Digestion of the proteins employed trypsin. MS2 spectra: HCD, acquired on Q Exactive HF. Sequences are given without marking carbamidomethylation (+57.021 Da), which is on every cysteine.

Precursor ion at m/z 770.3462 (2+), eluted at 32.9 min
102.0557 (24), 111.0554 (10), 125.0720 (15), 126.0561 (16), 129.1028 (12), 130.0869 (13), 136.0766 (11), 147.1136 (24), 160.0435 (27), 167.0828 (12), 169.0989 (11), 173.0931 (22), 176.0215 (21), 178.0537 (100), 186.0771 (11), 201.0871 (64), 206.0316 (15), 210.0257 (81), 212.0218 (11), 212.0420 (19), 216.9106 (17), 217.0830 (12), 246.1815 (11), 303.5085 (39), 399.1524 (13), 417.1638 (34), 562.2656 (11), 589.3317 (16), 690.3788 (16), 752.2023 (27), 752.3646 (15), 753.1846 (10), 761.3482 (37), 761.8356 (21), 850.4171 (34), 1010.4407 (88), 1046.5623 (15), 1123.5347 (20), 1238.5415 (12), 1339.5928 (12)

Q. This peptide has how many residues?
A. The peptide has 14 residues.

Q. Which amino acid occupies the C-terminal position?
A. The residue is lysine (K).

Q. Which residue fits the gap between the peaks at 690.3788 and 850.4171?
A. The difference is 160.0383, which corresponds to cysteine (C) with carbamidomethylation, residue mass 160.0306.

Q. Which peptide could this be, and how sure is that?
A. AETDICCTSANAVK
Assignment confidence: 0.99
Close rivals: n/a

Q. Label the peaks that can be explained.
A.
- y1, 147.1136
- y2, 246.1815
- y6, 589.3317
- y7, 690.3788
- y8, 850.4171
- y9, 1010.4407
- y10, 1123.5347
- y10++, 562.2656
- y11, 1238.5415
- y12, 1339.5928
- b2, 201.0871
- b4, 417.1638
- y1-H2O, 129.1028
- y1-NH3, 130.0869
- b4-H2O, 399.1524
- a2, 173.0931
- parent-H2O++, 761.3482
- parent-NH3++, 761.8356
- TD internal, 217.0830
- Imm-E, 102.0557

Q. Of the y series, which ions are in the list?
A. y1, y2, y6, y7, y8, y9, y10, y11 and y12.

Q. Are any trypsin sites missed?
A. No missed sites.

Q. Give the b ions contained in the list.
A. b2 and b4.

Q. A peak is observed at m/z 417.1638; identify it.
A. The signal at m/z 417.1638 is annotated b4: the first 4 residues (AETD), charge 1+.